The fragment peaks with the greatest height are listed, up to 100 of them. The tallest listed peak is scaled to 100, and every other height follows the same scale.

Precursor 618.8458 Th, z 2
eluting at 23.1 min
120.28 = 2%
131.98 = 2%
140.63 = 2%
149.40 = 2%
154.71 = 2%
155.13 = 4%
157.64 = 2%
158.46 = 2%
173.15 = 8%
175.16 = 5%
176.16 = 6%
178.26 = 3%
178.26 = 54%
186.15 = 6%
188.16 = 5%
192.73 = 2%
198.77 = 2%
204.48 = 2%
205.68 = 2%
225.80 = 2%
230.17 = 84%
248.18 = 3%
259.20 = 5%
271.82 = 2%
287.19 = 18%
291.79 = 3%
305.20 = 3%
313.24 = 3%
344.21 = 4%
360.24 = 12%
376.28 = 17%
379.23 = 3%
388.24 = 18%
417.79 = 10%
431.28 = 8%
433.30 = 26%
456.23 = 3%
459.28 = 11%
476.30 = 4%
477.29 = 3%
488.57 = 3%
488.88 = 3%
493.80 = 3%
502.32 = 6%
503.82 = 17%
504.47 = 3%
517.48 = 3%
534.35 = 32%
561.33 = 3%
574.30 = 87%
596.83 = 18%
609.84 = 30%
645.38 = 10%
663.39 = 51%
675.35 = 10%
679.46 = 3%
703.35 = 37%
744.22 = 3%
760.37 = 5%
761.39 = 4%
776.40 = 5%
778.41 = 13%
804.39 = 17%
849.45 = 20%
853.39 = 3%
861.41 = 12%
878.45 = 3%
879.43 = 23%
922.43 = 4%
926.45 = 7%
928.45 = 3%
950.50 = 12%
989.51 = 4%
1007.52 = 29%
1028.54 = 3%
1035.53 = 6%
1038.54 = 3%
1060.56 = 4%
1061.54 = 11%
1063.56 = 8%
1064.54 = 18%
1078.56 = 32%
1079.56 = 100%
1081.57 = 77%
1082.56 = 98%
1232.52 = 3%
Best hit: (+229.16)-GTADETGK(+229.16)
Estimated probability: 99%
Elemental formula: C46[13C]8H91N11[15N]2O19
Monoisotopic mass: 1235.6763 Da
Matched intensity: 45%
Backbone bonds with an ion: 7 of 7
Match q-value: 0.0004
Measured neutral mass: 1235.677 Da
Stretches of unproven order: none
Peaks accounted for: 230.17 [whole tag], 259.20 [a1], 287.19 [b1], 360.24 [a2], 376.28 [y1], 388.24 [b2], 431.28 [a3], 433.30 [y2], 459.28 [b3], 534.35 [y3], 574.30 [b4], 609.84 [precursor-H2O++], 645.38 [y4-H2O], 663.39 [y4], 675.35 [a5], 703.35 [b5], 761.39 [y5-NH3], 776.40 [a6], 778.41 [y5], 804.39 [b6], 849.45 [y6], 861.41 [b7], 950.50 [y7]

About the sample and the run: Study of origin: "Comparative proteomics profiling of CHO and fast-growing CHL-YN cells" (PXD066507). The origin of the sample is Cricetulus griseus. Conditions of this sample: tmt channels: CHO-K1-IgG cells, CHL-YN-IgG cells, lung tissue (triplicates); fraction: 23. The peptides result from digestion with trypsin. For these measurements the instrument was Orbitrap Fusion Lumos and fragmentation was done by HCD.